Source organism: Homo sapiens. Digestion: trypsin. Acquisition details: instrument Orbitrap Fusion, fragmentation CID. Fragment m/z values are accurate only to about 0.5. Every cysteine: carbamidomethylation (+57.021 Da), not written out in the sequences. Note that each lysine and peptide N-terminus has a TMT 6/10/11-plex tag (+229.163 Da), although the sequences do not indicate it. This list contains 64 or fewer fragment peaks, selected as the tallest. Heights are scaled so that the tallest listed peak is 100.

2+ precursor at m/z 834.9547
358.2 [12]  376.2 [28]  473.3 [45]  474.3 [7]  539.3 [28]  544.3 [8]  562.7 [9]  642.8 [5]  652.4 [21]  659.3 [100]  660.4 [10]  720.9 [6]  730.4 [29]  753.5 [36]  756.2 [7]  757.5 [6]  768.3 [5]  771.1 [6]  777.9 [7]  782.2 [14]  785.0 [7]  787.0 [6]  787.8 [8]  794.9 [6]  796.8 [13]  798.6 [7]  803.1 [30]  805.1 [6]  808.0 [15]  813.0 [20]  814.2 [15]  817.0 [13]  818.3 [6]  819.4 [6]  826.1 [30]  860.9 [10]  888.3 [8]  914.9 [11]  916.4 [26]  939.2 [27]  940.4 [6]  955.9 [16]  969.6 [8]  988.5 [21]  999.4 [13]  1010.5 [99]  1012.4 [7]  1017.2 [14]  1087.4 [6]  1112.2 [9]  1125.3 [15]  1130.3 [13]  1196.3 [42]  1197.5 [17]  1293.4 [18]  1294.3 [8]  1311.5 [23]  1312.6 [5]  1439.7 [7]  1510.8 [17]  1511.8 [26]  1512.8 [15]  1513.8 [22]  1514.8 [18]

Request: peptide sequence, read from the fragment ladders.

Precursor m/z 834.9547, charge 2+, neutral mass 1667.895 Da.

The y-ion series, read from the C-terminus, with a start of 19.018 (water plus a proton):
y1 376.2: +357.2 = K(+229.16)
y2 539.3: +163.1 = Y
y3 652.4: +113.1 = L/I
y4 753.5: +101.1 = T
y6 1010.5: +257.0 = a gap that could be A + W, or C(+57.02) + P, or E + Q, or R + T
y ion 1311.5: +301.0 = a gap that could be D + W
How far from the last y ion to MH+? 357.4 = Q with the terminal +229.16

b series (read from the N-terminus; start 1.007, a proton):
b1 358.2: +357.2 = Q with the terminal +229.16
b2 473.3: +115.1 = D
b3 544.3: +71.0 = A
b4 659.3: +115.0 = D
b5 730.4: +71.1 = A
b6 916.4: +186.0 = W

The peptide matched here is QDADAWTLYK; its mass is calculated as 1667.892 Da. Caveat: nothing in these steps tells L from I.

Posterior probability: 99%
Ion assignments: 659.3 -> b4 | 1010.5 -> y6 | 473.3 -> b2 | 753.5 -> y4 | 826.1 -> parent-H2O^2 | 730.4 -> b5 | 539.3 -> y2 | 376.2 -> y1 | 916.4 -> b6 | 1311.5 -> y9 | 652.4 -> y3 | 999.4 -> b7-H2O | 358.2 -> b1 | 660.4 -> b4 iso1 | 544.3 -> b3 | 474.3 -> b2 iso1 | 1312.6 -> y9 iso1